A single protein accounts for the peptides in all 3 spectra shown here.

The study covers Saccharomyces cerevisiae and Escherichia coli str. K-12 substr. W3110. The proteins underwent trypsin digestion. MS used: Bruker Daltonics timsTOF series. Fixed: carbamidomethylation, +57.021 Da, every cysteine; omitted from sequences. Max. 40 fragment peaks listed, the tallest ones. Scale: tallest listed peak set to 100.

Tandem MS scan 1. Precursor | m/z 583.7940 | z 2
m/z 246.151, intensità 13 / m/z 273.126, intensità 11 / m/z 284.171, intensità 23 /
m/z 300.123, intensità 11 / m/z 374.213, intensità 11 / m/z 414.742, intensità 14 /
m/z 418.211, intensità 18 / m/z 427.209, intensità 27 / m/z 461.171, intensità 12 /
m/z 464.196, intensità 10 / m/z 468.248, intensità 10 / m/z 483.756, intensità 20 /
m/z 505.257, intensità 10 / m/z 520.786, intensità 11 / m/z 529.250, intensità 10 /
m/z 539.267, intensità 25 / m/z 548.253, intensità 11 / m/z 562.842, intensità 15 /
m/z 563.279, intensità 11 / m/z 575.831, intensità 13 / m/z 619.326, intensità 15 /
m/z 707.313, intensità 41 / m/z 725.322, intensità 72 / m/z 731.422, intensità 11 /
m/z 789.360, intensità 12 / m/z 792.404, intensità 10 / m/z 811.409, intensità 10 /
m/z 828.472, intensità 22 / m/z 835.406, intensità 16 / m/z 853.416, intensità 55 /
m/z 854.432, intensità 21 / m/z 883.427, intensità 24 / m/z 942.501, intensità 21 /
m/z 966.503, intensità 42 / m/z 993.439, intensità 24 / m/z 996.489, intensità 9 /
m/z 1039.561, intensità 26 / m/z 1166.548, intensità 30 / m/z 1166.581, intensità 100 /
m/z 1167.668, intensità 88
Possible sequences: {"AEIKDYYHK": "98%"}
Peak labels: 1166.581 (precursor) | 725.322 (y5) | 853.416 (y6) | 966.503 (y7) | 707.313 (y5-H2O) | 427.209 (y6²⁺) | 539.267 (y8-H2O²⁺) | 883.427 (b7) | 284.171 (y2) | 483.756 (y7²⁺) | 418.211 (y6-H2O²⁺) | 835.406 (y6-H2O)

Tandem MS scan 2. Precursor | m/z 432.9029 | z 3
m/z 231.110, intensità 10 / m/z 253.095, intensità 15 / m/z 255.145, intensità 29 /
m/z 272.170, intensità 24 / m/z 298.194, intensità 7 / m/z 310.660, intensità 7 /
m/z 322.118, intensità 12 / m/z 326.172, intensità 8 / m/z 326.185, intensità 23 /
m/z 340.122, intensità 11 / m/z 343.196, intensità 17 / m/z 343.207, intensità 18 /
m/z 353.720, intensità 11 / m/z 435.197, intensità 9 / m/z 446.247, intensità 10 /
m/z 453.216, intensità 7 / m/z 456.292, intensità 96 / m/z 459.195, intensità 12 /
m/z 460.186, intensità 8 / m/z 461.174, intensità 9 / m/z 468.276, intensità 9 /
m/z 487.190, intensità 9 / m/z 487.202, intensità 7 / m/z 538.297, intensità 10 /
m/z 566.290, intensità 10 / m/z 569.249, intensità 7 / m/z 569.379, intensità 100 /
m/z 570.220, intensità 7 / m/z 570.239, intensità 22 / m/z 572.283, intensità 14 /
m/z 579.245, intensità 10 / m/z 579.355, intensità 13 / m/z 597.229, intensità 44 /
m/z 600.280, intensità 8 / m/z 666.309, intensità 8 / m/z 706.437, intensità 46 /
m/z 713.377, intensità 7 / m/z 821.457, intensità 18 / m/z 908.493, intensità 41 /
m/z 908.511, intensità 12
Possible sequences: {"IQFSDHIIAPR": "99%"}
Peak labels: 569.379 (y5) | 456.292 (y4) | 706.437 (y6) | 908.493 (y8) | 255.145 (y2-NH3) | 272.170 (y2) | 326.185 (y3-NH3) | 343.207 (y3) | 821.457 (y7) | 340.122 (SDH internal) | 353.720 (y6²⁺) | 487.190 (FSDH internal)

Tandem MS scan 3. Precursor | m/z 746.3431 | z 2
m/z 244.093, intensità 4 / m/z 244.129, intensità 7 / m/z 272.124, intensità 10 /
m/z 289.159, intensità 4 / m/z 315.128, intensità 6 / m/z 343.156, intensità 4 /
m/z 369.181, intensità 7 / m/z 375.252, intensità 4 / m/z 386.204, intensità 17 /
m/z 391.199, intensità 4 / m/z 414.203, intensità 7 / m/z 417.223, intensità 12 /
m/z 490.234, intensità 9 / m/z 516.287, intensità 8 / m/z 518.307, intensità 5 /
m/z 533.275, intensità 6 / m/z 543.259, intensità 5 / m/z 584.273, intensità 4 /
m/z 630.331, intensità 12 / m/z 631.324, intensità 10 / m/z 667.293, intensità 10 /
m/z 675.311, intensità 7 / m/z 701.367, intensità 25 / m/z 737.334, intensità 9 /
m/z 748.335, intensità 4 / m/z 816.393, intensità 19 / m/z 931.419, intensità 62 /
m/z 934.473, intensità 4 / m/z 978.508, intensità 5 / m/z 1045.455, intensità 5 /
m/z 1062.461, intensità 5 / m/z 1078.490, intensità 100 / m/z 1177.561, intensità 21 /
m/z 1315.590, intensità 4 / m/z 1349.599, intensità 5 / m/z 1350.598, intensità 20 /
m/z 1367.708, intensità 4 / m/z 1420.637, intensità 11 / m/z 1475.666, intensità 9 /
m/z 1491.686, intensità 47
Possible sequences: {"AAN[Deamidated]GVFDDANVQNR": "95%"}
Peak labels: 1078.490 (y9) | 931.419 (y8) | 1491.686 (precursor) | 701.367 (y6) | 1177.561 (y10) | 816.393 (y7) | 386.204 (a5) | 630.331 (y5) | 417.223 (y3) | 1420.637 (y13) | 272.124 (N[Deamidated]GV internal) | 737.334 (precursor-H2O²⁺) | 516.287 (y4) | 675.311 (y12²⁺) | 414.203 (b5) | 315.128 (b4) | 1349.599 (y12) | 543.259 (b6-H2O) | 244.093 (AN[Deamidated]G internal) | 289.159 (y2)

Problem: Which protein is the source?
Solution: Metal-binding protein ZinT (zinT, P76344, Escherichia coli).

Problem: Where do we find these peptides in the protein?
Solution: AANGVFDDANVQNR (40-53), AEIKDYYHK (91-99), IQFSDHIIAPR (162-172).

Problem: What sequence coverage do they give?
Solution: 34 of 216 residues covered (16%).